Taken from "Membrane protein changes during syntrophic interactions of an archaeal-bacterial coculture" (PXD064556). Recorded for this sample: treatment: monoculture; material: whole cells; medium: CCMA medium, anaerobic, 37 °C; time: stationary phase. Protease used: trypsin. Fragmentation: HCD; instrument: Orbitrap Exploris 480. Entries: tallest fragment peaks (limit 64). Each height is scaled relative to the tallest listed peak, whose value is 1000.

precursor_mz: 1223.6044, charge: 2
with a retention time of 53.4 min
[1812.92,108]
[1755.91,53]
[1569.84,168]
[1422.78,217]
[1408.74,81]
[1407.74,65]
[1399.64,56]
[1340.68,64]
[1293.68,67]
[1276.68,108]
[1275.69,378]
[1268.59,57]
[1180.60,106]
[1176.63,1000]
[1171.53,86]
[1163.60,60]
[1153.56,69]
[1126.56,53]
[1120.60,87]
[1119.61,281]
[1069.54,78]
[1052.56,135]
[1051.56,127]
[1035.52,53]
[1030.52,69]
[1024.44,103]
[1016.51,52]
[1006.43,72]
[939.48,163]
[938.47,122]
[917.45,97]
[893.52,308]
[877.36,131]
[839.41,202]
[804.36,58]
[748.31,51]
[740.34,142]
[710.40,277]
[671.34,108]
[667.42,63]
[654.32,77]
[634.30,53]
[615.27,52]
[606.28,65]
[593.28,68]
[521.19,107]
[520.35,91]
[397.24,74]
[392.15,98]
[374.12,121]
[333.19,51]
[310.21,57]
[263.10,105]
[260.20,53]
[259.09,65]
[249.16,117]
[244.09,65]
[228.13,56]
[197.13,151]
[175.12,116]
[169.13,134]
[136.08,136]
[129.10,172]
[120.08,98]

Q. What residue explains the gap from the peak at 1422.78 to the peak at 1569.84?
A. The observed gap, 147.06, agrees with the residue mass of phenylalanine (F), 147.07.

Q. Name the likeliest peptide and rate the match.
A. FDEELGGEFFVGPEPEFFILK
ID confidence: 99%

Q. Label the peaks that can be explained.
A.
260.20,y2
520.35,y4
667.42,y5
893.52,y7
1119.61,y9
1176.63,y10
1275.69,y11
1422.78,y12
1569.84,y13
1755.91,y15
1812.92,y16
263.10,b2
392.15,b3
521.19,b4
748.31,b7
877.36,b8
1024.44,b9
129.10,y1-H2O
1006.43,b9-H2O
228.13,internal-LGG
244.09,internal-GGE
259.09,internal-EE
374.12,internal-DEE
120.08,F immonium

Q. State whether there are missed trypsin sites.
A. No, none.

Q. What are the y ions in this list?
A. y2, y4, y5, y7, y9, y10, y11, y12, y13, y15 and y16.